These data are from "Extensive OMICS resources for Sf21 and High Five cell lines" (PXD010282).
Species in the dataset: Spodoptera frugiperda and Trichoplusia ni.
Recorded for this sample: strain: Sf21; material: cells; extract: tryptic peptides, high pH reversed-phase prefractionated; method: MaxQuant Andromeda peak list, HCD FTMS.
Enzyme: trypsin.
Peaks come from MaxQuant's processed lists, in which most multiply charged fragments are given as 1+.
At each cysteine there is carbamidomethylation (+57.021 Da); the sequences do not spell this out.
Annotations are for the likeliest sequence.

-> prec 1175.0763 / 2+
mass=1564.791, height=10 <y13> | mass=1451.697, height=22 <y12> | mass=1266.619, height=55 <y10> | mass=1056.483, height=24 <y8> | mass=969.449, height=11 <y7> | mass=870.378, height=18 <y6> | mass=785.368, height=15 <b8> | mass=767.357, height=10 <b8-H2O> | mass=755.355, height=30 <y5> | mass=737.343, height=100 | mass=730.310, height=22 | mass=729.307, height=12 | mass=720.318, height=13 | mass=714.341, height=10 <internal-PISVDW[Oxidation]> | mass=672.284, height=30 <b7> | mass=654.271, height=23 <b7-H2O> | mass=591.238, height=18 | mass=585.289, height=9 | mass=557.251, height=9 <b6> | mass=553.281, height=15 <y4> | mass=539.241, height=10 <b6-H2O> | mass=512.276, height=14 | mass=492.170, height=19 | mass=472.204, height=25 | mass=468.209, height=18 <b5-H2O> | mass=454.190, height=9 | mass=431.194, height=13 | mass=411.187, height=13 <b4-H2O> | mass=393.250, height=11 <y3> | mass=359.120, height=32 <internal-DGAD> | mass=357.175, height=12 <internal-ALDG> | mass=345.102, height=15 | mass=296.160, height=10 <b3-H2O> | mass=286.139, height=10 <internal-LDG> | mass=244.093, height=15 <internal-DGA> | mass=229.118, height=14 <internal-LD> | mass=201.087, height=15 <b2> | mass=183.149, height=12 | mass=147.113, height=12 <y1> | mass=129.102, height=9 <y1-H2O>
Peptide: EALDGADILGQPISVDW[Oxidation]CFVK (prob. 90%)
Chemical formula: C105H161N25O34S
Calculated monoisotopic mass: 2348.1358 Da
Error: +0.9 ppm
Intensity explained: 62%
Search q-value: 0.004
Taxon: Spodoptera frugiperda
Neutral mass: 2348.138 Da